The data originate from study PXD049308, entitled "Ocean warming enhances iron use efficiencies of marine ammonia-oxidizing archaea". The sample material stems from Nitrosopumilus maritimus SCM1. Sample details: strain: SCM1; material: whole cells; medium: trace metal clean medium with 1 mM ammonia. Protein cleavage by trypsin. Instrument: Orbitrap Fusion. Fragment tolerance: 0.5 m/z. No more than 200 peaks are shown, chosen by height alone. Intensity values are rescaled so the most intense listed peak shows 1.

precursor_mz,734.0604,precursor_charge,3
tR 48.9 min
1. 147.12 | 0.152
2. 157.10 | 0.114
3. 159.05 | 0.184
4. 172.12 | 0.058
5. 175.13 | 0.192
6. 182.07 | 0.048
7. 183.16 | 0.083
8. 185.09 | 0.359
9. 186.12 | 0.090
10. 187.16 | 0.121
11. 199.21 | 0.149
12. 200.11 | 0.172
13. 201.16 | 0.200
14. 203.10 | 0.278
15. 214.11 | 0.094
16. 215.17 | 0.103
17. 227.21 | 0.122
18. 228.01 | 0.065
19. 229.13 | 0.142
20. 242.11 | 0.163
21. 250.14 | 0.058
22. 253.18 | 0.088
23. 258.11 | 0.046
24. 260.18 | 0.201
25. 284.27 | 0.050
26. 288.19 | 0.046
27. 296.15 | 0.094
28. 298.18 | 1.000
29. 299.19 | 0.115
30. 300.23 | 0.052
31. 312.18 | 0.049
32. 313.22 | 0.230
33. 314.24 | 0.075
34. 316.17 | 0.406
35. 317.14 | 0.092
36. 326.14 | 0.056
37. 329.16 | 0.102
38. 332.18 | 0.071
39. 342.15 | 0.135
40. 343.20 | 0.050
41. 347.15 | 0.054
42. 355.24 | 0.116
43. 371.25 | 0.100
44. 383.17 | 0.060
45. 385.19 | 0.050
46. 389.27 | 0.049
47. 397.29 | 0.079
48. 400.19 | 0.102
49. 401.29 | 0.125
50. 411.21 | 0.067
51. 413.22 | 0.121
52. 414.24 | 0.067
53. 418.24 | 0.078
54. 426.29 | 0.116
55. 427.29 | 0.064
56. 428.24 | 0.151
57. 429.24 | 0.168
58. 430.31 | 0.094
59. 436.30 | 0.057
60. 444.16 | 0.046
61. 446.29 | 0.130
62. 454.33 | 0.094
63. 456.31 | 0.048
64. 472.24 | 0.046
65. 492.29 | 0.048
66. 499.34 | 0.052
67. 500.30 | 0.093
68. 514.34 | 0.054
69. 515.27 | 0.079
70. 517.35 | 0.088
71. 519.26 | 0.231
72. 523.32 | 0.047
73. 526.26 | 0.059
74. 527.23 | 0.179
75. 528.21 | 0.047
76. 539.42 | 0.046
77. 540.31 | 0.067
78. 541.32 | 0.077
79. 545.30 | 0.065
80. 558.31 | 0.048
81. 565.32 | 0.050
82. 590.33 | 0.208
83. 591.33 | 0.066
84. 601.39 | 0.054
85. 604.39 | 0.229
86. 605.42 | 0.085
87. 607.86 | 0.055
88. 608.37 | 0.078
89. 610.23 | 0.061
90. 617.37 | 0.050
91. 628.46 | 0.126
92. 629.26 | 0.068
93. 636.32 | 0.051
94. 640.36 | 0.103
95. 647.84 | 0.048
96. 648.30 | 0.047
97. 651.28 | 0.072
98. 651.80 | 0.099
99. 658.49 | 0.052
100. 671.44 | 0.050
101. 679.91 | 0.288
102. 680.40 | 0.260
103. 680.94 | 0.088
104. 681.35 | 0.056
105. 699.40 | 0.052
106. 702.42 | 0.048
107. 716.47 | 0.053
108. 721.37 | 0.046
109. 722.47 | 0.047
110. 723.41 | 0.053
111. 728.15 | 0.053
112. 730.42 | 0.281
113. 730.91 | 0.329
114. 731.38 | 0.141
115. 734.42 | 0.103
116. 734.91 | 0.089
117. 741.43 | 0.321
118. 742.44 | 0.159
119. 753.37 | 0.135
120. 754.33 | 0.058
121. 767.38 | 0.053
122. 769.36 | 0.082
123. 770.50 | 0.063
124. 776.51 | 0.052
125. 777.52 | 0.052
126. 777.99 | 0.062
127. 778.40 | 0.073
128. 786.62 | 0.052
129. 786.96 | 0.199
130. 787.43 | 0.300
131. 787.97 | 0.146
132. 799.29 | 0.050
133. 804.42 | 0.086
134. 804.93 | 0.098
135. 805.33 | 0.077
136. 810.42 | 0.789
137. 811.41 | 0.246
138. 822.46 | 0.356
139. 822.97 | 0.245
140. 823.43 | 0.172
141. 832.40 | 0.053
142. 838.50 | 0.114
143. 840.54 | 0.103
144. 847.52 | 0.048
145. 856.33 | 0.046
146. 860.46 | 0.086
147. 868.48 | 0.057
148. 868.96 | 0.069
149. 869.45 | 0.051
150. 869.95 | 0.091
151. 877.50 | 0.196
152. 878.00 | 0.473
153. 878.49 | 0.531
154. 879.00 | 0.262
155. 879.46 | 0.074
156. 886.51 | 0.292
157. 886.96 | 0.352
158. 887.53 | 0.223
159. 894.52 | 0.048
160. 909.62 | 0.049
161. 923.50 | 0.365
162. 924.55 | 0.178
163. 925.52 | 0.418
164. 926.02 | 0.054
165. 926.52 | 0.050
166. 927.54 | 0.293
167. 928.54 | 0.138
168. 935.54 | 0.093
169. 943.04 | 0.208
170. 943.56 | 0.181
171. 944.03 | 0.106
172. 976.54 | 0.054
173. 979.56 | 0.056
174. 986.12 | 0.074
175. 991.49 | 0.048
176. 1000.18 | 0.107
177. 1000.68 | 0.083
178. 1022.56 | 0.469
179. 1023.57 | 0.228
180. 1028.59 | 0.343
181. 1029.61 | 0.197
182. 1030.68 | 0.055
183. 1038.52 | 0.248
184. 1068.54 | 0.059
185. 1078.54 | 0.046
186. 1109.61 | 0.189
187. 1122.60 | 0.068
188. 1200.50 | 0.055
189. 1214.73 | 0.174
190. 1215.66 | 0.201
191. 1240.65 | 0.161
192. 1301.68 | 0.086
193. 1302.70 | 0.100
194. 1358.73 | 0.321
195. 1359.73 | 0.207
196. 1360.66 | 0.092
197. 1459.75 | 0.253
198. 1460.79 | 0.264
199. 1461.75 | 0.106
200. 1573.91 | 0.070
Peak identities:
ion	m/z
y1 +K	147.12
y2 +L	260.18
y3 +E	389.27
y4 +Q	517.35
y5 +S	604.39
y6 +H	741.43
y7 +V	840.54
y8 +S	927.54
y9 +T	1028.59
y10 +W	1214.73
y10(2+)	607.86
y11 +S	1301.68
y12 +G	1358.73
y12(2+)	679.91
y14(2+) +LT	786.96
y15(2+) +A	822.46
y16(2+) +Q	886.51
y17(2+) +I	943.04
b2 +TT	203.10
b3 +L	316.17
b4 +I	429.24
y4-H2O	499.34
y4-NH3	500.30
b2-H2O	185.09
b3-H2O	298.18
b5-NH3	540.31
a2	175.13
a3	288.19
a4	401.29
b6 or b12-H2O(2+)	628.46
y13(2+) or b14(2+)	730.42
y13 or b14	1459.75
W immonium	159.05
y5+i	605.42
y6+i	742.44
y8+i	928.54
y9+i	1029.61
y12+i	1359.73
Peptide matches:
* TTLIQALTGSWTSVHSQELK - 99%
Modified residues: none | Theoretical neutral mass: 2199.1535 Da | Precursor error: +2.6 ppm | Bond coverage: 17 of 19 | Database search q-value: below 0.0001 | Protein match: protein-synthesizing GTPase (Nmar_0072, A9A111) | Residues: 34-53 | Precursor neutral mass: 2199.159 Da